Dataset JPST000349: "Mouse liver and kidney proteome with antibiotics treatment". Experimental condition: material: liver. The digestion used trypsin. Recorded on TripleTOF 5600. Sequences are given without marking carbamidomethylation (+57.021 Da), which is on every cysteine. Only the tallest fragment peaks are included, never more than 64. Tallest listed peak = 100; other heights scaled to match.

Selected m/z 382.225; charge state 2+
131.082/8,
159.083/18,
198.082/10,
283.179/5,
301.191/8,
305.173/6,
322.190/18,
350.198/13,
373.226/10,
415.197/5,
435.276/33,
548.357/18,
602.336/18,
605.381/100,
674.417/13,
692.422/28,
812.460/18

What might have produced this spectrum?
ASGLLFR, almost certain, 99%

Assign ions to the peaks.
131.08 is a2 | 322.19 is y2 | 373.23 is parent-18^2 | 435.28 is y3 | 548.36 is y4 | 605.38 is y5 | 692.42 is y6

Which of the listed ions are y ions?
y2, y3, y4, y5 and y6.

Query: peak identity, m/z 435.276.
m/z 435.276 is due to y3, that is, the last 3 residues (LFR), charge 1+.

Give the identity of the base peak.
The signal at m/z 605.381 corresponds to y5, namely the last 5 residues (GLLFR), charge 1+.